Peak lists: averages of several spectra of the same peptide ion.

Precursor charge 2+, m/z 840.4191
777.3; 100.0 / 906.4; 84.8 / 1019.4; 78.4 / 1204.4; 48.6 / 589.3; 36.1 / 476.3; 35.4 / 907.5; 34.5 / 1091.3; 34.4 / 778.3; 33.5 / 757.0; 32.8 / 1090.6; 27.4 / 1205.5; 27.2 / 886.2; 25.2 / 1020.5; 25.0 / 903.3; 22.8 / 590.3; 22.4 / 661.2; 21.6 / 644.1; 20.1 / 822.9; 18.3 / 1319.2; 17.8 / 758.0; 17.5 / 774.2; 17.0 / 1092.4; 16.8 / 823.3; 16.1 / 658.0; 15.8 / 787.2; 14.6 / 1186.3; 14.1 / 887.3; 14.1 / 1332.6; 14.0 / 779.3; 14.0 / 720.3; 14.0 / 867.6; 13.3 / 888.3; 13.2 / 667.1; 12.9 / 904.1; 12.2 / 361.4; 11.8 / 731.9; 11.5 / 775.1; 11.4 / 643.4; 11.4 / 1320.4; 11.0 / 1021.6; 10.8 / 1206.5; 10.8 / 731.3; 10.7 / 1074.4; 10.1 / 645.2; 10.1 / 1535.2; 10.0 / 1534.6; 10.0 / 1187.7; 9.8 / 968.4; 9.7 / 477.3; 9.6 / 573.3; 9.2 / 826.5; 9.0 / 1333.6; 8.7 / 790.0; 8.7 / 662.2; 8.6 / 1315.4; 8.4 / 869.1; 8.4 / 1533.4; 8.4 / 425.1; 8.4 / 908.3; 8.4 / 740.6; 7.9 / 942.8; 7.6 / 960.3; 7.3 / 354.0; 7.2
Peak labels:
y5 589.3
y6 +M 720.3
y7 +G 777.3
y8 +E 906.4
y9 +L 1019.4
y10 +A 1090.6
y12 +QN 1332.6
y13^2 +E 731.3
b6 661.2
b7 +L 774.2
b8 +E 903.3
b9 +G 960.3
b10 +M 1091.3
b5-NH3 573.3
b6-NH3 644.1
b8-NH3 886.2
b10-NH3 1074.4
y4 or b4 476.3
y11 or b11 1204.4
b6-NH3 13C 645.2
b6 13C 662.2
y7 13C 778.3
b8-NH3 13C 887.3
y8 13C 907.5
y9 13C 1020.5
b10 13C 1092.4
y12 13C 1333.6
Leading candidate: AFEQNALEGMLDTLK
Probability: 99%
PTMs: none | Chemical formula: C73H118N18O25S | Cleavages seen: 8 of 14 | Taxon: Escherichia coli | Residues the ladder does not order: A1-F2, Q4-N5, L11-K15

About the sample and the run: Sample origin: Escherichia coli. For these spectra the fragmentation method was CID. The fragment scans are low resolution (about ±0.5 m/z).